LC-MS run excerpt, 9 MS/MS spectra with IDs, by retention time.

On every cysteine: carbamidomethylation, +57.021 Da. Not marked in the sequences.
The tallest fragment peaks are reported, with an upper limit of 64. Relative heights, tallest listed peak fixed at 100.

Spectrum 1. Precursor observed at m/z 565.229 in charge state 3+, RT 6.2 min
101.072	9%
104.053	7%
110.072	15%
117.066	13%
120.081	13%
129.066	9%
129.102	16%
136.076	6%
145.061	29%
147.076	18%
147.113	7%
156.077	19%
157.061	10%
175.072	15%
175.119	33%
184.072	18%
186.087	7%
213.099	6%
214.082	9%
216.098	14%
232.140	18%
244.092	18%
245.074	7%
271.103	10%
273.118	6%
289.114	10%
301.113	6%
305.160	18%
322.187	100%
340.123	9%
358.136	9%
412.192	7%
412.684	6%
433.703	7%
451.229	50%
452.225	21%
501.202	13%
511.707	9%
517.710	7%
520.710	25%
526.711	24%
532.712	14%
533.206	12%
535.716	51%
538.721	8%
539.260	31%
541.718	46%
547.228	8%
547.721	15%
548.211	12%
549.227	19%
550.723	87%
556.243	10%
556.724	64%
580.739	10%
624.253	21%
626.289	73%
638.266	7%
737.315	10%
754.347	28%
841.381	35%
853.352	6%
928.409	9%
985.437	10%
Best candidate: SSSGQSSGYSQHGSGSGH
Confidence: 90%
Modifications: none | Cleavages seen: 8 of 17
Matched peaks:
- 156.077: y1
- 213.099: y2
- 501.202: y6
- 638.266: y7
- 853.352: y9
- 580.739: y12^2+
- 624.253: y13^2+
- 175.072: b2
- 157.061: b2-18
- 244.092: b3-18
- 301.113: b4-18
- 147.076: a2
- 101.072: Q immonium
- 110.072: H immonium
- 136.076: Y immonium

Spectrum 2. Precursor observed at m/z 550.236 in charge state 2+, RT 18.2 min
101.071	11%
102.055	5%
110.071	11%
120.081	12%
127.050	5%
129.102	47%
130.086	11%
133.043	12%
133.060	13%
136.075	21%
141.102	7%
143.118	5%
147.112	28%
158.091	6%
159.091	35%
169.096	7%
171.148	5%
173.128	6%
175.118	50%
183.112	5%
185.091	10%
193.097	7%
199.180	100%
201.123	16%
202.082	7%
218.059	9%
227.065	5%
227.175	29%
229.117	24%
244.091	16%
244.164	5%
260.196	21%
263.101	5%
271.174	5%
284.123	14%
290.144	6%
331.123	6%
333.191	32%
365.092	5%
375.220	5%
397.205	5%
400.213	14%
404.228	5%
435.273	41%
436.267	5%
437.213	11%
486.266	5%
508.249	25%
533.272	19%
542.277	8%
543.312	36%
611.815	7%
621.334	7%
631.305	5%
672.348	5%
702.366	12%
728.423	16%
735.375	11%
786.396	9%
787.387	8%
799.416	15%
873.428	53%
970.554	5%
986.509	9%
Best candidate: CGM(ox)NLAFDR
Confidence: 99%
Modifications: oxidation on M3 | Cleavages seen: 7 of 8
Matched peaks:
- 175.118: y1
- 290.144: y2
- 437.213: y3
- 508.249: y4
- 621.334: y5
- 735.375: y6
- 218.059: b2
- 365.092: b3
- 158.091: y1-17
- 133.043: a1
- 120.081: F immonium

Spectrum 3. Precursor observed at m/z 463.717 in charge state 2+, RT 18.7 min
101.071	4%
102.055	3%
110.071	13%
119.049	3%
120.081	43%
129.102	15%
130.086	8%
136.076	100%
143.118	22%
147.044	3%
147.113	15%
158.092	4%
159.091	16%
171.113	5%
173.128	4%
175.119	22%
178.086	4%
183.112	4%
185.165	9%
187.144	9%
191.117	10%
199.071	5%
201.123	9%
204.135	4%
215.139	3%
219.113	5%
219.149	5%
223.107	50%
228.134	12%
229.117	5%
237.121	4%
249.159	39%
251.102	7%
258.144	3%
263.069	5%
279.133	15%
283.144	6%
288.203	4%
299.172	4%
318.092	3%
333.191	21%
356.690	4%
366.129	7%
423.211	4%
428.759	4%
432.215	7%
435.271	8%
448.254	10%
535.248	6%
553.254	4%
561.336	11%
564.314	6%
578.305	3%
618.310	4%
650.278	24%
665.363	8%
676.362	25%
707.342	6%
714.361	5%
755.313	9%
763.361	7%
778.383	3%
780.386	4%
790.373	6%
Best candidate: YIDSDWK
Confidence: 85%
Modifications: none | Cleavages seen: 5 of 6
Matched peaks:
- 147.113: y1
- 333.191: y2
- 535.248: y4
- 650.278: y5
- 763.361: y6
- 129.102: y1-18
- 130.086: y1-17
- 249.159: a2
- 318.092: int. DSD
- 136.076: Y immonium
- 159.091: W immonium

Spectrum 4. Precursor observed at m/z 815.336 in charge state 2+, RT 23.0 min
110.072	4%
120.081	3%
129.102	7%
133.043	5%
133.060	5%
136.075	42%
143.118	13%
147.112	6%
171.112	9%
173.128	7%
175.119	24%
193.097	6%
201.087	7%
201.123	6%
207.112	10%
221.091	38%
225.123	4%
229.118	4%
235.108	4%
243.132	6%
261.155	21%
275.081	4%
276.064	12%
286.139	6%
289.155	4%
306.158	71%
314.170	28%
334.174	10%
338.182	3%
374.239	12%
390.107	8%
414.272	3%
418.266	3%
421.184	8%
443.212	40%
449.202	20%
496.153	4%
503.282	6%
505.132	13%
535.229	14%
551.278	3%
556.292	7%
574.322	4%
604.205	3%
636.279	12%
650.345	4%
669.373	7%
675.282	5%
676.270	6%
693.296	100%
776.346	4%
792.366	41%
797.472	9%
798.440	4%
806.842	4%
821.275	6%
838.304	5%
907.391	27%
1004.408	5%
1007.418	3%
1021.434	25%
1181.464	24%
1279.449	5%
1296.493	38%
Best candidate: YGIDCNDVGTNDMR
Confidence: 99%
Modifications: only the fixed ones | Cleavages seen: 12 of 13
Matched peaks:
- 175.119: y1
- 306.158: y2
- 421.184: y3
- 535.229: y4
- 636.279: y5
- 693.296: y6
- 792.366: y7
- 907.391: y8
- 1021.434: y9
- 1181.464: y10
- 1296.493: y11
- 221.091: b2
- 334.174: b3
- 449.202: b4
- 838.304: b7
- 675.282: y6-18
- 676.270: y6-17
- 1004.408: y9-17
- 821.275: b7-17
- 193.097: a2
- 143.118: int. GI-28
- 171.112: int. GI
- 201.123: int. ID-28
- 229.118: int. ID
- 275.081: int. CN
- 276.064: int. DC
- 286.139: int. GID
- 390.107: int. DCN
- 505.132: int. DCND
- 133.043: C(cam) immonium
- 136.075: Y immonium

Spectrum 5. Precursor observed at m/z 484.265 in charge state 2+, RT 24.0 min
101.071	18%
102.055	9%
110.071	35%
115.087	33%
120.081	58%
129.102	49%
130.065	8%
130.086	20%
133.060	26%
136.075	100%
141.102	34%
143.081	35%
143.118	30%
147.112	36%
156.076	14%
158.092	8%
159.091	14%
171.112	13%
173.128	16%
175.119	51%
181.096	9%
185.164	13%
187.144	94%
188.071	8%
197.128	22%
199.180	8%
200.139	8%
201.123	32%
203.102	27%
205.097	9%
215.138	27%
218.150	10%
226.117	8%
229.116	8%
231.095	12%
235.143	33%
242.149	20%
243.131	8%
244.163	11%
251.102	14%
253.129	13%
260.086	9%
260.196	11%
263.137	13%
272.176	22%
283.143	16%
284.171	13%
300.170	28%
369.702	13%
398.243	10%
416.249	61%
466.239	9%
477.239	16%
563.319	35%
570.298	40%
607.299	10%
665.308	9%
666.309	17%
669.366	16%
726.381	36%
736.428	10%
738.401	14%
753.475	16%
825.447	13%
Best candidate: AAVYFPTAK
Confidence: 99%
Modifications: none | Cleavages seen: 6 of 8
Matched peaks:
- 147.112: y1
- 218.150: y2
- 416.249: y4
- 563.319: y5
- 726.381: y6
- 825.447: y7
- 143.081: b2
- 242.149: b3
- 129.102: y1-18
- 130.086: y1-17
- 200.139: y2-18
- 201.123: y2-17
- 398.243: y4-18
- 115.087: a2
- 120.081: F immonium
- 136.075: Y immonium

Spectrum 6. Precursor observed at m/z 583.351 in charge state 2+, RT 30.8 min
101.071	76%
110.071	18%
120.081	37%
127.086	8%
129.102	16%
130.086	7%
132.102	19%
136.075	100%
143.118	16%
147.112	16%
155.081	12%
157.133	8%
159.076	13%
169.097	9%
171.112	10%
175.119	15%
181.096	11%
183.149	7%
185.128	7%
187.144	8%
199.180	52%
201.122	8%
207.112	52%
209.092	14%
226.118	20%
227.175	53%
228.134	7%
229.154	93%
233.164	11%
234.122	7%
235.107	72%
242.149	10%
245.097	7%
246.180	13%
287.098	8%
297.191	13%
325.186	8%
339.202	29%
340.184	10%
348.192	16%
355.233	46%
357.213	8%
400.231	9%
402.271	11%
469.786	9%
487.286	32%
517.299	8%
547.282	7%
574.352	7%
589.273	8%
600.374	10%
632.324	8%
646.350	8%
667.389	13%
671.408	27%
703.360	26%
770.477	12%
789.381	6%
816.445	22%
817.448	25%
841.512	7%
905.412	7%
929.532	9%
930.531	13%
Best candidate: GIGPAVAIPAATK
Confidence: 90%
Modifications: none | Cleavages seen: 8 of 12
Matched peaks:
- 147.112: y1
- 487.286: y5
- 600.374: y6
- 671.408: y7
- 770.477: y8
- 841.512: y9
- 469.786: y10^2+
- 171.112: b2
- 228.134: b3
- 325.186: b4
- 129.102: y1-18
- 130.086: y1-17
- 143.118: a2
- 297.191: a4

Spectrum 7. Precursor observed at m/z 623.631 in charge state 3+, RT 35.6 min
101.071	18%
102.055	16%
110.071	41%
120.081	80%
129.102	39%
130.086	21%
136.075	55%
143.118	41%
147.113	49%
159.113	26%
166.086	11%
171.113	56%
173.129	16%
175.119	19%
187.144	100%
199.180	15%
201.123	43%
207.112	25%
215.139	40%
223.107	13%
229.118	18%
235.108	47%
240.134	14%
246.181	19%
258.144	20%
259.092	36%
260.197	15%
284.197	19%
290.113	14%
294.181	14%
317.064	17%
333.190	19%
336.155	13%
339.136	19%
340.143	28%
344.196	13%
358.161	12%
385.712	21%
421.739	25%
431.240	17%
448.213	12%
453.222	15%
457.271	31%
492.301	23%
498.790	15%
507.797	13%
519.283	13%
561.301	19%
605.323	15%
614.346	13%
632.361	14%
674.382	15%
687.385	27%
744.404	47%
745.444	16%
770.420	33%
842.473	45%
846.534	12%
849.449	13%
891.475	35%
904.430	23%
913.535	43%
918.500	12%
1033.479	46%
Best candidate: LGSYLSM(ox)SEDPEIHFK
Confidence: 85%
Modifications: oxidation on M7 | Cleavages seen: 6 of 15
Matched peaks:
- 147.113: y1
- 294.181: y2
- 431.240: y3
- 770.420: y6
- 385.712: y6^2+
- 171.113: b2
- 258.144: b3
- 129.102: y1-18
- 130.086: y1-17
- 240.134: b3-18
- 143.118: a2
- 102.055: E immonium
- 110.071: H immonium
- 120.081: F immonium
- 136.075: Y immonium

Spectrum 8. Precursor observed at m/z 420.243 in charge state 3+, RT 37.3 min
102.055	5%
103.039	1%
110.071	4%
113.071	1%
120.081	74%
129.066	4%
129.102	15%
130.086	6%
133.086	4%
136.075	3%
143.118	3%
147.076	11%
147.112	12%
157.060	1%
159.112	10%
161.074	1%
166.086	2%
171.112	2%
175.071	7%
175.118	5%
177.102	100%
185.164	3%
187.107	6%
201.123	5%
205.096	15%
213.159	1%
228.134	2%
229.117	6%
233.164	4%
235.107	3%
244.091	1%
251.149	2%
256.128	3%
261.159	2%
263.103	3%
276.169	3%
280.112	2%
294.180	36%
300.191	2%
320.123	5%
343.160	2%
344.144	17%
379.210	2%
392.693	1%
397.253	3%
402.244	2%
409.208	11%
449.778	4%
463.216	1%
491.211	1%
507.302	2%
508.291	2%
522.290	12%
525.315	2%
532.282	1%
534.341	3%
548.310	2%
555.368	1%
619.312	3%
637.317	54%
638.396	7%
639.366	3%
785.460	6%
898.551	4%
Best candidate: SSSVLFLQHLK
Confidence: 99%
Modifications: none | Cleavages seen: 7 of 10
Matched peaks:
- 147.112: y1
- 397.253: y3
- 525.315: y4
- 638.396: y5
- 785.460: y6
- 898.551: y7
- 449.778: y7^2+
- 175.071: b2
- 129.102: y1-18
- 130.086: y1-17
- 507.302: y4-18
- 508.291: y4-17
- 157.060: b2-18
- 244.091: b3-18
- 343.160: b4-18
- 147.076: a2
- 300.191: int. SVL
- 379.210: int. LQH
- 110.071: H immonium
- 120.081: F immonium

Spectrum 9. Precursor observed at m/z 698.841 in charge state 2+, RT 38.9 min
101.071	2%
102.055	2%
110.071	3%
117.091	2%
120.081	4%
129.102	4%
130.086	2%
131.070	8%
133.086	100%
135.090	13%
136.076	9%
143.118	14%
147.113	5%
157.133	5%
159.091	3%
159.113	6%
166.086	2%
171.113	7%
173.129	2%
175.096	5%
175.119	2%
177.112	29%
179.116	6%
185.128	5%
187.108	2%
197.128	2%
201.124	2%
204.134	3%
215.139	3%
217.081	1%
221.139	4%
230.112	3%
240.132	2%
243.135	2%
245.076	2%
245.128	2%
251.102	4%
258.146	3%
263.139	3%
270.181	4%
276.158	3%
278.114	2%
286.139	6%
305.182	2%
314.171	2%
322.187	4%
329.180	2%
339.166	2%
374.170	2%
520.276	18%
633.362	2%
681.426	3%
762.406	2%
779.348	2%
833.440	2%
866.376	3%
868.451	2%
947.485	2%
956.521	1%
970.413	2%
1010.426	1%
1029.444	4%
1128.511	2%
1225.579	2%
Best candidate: GIDYNAEIPFEK with an M+1 precursor
Confidence: 90%
Modifications: none | Cleavages seen: 9 of 11
Matched peaks:
- 147.113: y1
- 276.158: y2
- 520.276: y4
- 633.362: y5
- 762.406: y6
- 833.440: y7
- 947.485: y8
- 1225.579: y10
- 171.113: b2
- 286.139: b3
- 129.102: y1-18
- 130.086: y1-17
- 143.118: a2
- 258.146: a3
- 314.171: int. AEI
- 374.170: int. PFE
- 102.055: E immonium
- 120.081: F immonium
- 136.076: Y immonium

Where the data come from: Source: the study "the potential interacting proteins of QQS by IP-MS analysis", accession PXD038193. In terms of species, the sample is from Arabidopsis thaliana. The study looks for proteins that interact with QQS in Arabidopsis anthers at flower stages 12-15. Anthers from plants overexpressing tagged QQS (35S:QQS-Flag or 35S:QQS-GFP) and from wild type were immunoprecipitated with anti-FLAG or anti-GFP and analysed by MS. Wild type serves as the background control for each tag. Recorded for this sample: material: anthers; time: flower stage 12-15; genotype: wild type; extract: anti-FLAG immunoprecipitation. Proteins were digested with trypsin. Recorded with HCD fragmentation (instrument: LTQ).